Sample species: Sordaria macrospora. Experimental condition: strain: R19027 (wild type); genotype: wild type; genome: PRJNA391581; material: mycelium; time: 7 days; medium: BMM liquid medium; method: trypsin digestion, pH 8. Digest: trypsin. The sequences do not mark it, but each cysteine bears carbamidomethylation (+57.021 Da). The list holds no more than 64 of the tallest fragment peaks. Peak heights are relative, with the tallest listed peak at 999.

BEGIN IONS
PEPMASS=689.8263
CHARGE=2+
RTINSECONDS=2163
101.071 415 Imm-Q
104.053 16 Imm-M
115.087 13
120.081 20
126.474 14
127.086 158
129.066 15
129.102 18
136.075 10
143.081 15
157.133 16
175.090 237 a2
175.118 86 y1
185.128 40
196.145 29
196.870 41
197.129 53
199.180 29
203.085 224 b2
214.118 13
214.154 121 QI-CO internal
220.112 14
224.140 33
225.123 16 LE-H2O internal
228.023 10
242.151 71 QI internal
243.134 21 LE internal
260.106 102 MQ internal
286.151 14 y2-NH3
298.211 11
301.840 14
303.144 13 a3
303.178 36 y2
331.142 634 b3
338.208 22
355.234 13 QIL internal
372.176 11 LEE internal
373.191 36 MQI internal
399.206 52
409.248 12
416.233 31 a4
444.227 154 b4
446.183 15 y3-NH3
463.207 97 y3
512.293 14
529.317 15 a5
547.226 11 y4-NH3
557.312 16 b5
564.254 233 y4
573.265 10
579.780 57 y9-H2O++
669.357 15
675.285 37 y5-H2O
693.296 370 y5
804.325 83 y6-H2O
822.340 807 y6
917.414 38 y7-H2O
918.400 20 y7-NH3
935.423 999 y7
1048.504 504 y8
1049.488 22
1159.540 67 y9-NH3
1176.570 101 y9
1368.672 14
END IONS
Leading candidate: AMQILEETCQR (prob. 99%)
Modified residues: only the fixed ones
Molecular formula: C55H95N17O20S2
Calculated mass: 1377.6381 Da
Precursor mass error: -0.0 ppm
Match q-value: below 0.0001
Organism: Sordaria macrospora